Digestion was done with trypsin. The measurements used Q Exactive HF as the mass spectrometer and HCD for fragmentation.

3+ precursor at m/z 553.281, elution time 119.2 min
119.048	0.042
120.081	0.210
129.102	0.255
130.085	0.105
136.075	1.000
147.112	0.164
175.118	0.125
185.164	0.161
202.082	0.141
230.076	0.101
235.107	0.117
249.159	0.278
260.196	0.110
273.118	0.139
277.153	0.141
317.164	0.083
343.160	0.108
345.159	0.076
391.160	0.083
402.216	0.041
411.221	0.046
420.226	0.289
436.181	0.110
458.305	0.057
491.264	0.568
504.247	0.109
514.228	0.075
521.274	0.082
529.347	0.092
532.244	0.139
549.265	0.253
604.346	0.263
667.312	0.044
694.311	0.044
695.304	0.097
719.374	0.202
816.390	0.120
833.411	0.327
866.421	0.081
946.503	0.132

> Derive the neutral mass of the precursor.
1656.821 Da [(m/z − 1.00728) × 3].

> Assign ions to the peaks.
129.10,y(1)-H2O
130.09,y(1)-NH3
136.08,immonium Y
147.11,y(1)
202.08,internal-SN
230.08,internal-ND
235.11,internal-AY
249.16,a(2)
260.20,y(2)
273.12,internal-SNA
277.15,b(2)
343.16,internal-LND
345.16,internal-LAGC
402.22,y(4)-H2O
420.23,y(4)
436.18,internal-YSNA
491.26,y(5)
532.24,b(5)-NH3
549.27,b(5)
604.35,y(6)
694.31,b(6)-H2O
695.30,b(6)-NH3
719.37,y(7)
816.39,y(8)-NH3
833.41,y(8)
946.50,y(9)

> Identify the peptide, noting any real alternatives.
#1 LYSNAYLNDLAGCIK - confident, 99%

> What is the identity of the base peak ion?
m/z 136.075, ion immonium Y, the immonium ion of tyrosine.

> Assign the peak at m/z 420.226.
m/z 420.226 is labelled y(4), which refers to the last 4 residues (GCIK), charge 1+.